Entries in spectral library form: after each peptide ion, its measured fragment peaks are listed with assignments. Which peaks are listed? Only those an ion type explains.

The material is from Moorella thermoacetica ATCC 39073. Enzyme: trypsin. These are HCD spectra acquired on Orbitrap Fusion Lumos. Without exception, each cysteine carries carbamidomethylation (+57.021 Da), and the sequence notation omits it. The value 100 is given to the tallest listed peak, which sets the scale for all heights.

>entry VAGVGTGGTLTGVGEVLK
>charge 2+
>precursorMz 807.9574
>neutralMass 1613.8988
Ion m/z	Height	ion
129.102	31	y1-H2O
130.087	5	y1-NH3
143.118	15	a2
147.113	11	y1
157.097	8	int GV
159.077	5	int GT
171.113	29	b2
200.139	7	a3
215.139	5	int TL
228.135	87	b3
260.197	16	y2
285.157	13	int AGVG
286.140	8	int VGE
299.208	50	a4
327.204	8	b4
359.265	9	y3
467.267	7	b6-H2O
488.310	6	y4
545.330	41	y5
635.855	12	y14-H2O^2
644.399	10	y6
685.395	6	y15-H2O^2
701.420	42	y7
713.895	7	y16-H2O^2
798.960	8	parent-H2O^2
802.468	48	y8
915.552	32	y9
1016.602	17	y10
1073.619	31	y11
1112.632	8	y12-H2O
1130.643	68	y12
1231.692	32	y13
1270.701	21	y14-H2O
1288.712	100	y14
1444.797	9	y16
//
Chance of being right: 99%

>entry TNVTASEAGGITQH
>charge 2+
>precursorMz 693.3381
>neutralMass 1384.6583
Ion m/z	Height	ion
156.077	25	y1
201.124	8	int VT
216.098	100	b2
267.109	16	y2-NH3
315.166	28	b3
385.182	36	y3
398.201	9	b4-H2O
416.214	12	b4
555.284	17	y5
612.315	21	y6
683.347	23	y7
812.391	16	y8
899.424	38	y9
970.457	39	y10
1071.512	43	y11
//
Chance of being right: 99%

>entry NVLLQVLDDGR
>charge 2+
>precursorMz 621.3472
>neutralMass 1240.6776
Ion m/z	Height	ion
158.093	10	y1-NH3
175.120	39	y1
186.124	90	a2
214.119	59	b2
232.141	43	y2
327.203	50	b3
347.167	21	y3
355.236	9	int LLQ
401.165	14	int LDDG
440.287	26	b4
462.191	14	y4
575.279	33	y5
674.347	46	y6
785.376	29	y7-NH3
802.407	65	y7
915.490	100	y8
1028.574	95	y9
//
Chance of being right: 99%

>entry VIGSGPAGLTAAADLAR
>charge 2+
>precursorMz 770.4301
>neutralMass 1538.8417
Ion m/z	Height	ion
141.102	8	int PA-CO
155.082	9	int GP
169.097	8	int PA
173.092	7	int TA
175.119	16	y1
185.165	51	a2
187.145	6	int LT-CO
197.128	15	int LT-H2O
213.160	23	b2
215.139	6	int LT
226.119	9	int GPA
270.182	10	b3
283.141	7	int GPAG
339.202	9	b4-H2O
359.240	26	y3
396.225	8	b5-H2O
414.235	6	b5
474.271	7	y4
563.814	13	y12^2
592.329	8	y13^2
687.378	39	y7
788.426	100	y8
901.510	29	y9
958.531	82	y10
1029.566	26	y11
1126.621	55	y12
1183.645	39	y13
1270.678	12	y14
1327.699	69	y15
//
Chance of being right: 99%

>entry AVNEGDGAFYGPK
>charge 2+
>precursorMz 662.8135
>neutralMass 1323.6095
Ion m/z	Height	ion
120.081	15	immonium F
129.102	65	y1-H2O
130.086	9	y1-NH3
136.075	14	immonium Y
143.118	74	a2
147.113	19	y1
171.113	30	b2
244.093	26	int DGA
244.166	18	y2
285.156	21	b3
301.187	53	y3
464.246	33	y4
611.321	27	y5
682.359	8	y6
739.376	51	y7
854.411	26	y8
893.418	7	y9-H2O
911.425	100	y9
1022.461	10	y10-H2O
1040.467	32	y10
1137.489	14	y11-NH3
1154.507	39	y11
//
Chance of being right: 99%

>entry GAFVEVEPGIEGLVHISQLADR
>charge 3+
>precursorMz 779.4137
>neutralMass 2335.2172
Ion m/z	Height	ion
110.072	26	immonium H
120.081	71	immonium F
155.081	11	int PG
157.133	8	int LA-CO
175.119	21	y1
183.113	8	int IS-H2O
185.128	6	int LA
201.124	21	int IS
215.139	10	int IE-CO
219.150	17	int FV-CO
229.119	27	int VE
243.134	8	int IE
247.144	8	int FV
268.166	9	int PGI
276.134	46	b3
300.155	8	int GIE
347.207	8	a4
357.179	7	int GIEG
358.163	6	int EVE
361.184	5	y3
375.203	10	b4
376.188	8	int FVE
383.193	6	int VEPG
397.210	18	int EPGI
470.253	7	y8^2
476.248	7	a5
504.247	8	b5
567.311	9	int PGIEGL
669.363	9	y12^2
671.350	63	y6-H2O
689.359	35	y6
802.442	25	y7
802.941	100	y15^2
858.460	23	y16-H2O^2
921.495	19	y8-H2O
922.504	20	y8-H2O isotope
939.501	61	y8
981.514	7	y18^2
1038.575	29	y9
1208.679	31	y11
1337.726	26	y12
1604.879	15	y15
//
Chance of being right: 99%